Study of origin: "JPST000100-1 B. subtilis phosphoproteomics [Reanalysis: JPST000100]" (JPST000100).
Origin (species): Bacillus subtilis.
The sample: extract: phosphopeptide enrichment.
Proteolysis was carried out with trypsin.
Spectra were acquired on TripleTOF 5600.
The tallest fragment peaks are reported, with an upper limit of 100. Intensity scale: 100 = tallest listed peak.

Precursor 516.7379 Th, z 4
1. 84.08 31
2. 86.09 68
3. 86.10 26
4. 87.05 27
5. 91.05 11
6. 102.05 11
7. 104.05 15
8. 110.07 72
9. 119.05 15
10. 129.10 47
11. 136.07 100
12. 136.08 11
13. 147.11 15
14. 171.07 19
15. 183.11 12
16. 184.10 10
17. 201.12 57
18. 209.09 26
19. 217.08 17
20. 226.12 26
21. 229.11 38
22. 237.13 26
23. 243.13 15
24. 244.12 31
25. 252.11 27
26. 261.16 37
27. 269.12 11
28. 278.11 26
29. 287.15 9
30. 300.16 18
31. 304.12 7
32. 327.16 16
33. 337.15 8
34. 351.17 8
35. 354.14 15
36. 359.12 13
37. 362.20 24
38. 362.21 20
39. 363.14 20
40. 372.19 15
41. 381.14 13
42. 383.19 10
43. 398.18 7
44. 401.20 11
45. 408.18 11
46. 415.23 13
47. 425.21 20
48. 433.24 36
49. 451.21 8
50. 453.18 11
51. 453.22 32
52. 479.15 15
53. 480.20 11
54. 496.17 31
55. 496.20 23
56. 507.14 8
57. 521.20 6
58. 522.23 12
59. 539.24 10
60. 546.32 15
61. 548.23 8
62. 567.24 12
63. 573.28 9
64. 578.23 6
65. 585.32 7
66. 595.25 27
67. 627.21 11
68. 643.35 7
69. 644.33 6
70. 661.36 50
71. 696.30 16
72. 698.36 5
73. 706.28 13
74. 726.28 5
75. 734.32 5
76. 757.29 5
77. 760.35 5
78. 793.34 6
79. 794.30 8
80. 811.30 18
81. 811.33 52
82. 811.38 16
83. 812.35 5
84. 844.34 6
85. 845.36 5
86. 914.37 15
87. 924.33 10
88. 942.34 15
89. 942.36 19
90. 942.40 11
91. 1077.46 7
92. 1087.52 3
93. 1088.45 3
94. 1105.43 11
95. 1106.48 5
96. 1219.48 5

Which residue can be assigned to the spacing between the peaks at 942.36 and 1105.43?
The observed gap, 163.07, agrees with the residue mass of tyrosine (Y), 163.06.

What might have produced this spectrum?
SEVHNEDMYNAIDLATNK
Est. probability: 99%
Runners-up: nothing close

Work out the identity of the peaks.
b(2) at 217.08, y(2)-NH3 at 244.12, y(2) at 261.16, internal AID at 300.16, internal NED at 359.12, y(3) at 362.20, y(4)-H2O at 415.23, y(4) at 433.24, y(5) at 546.32, b(5) at 567.24, y(6)-NH3 at 644.33, y(6) at 661.36, b(6) at 696.30, b(7)-NH3 at 794.30, b(7) at 811.33, a(8) at 914.37, b(8) at 942.36, b(9) at 1105.43, b(10) at 1219.48

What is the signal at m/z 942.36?
That peak, m/z 942.36, is b(8): the first 8 residues (SEVHNEDM), charge 1+.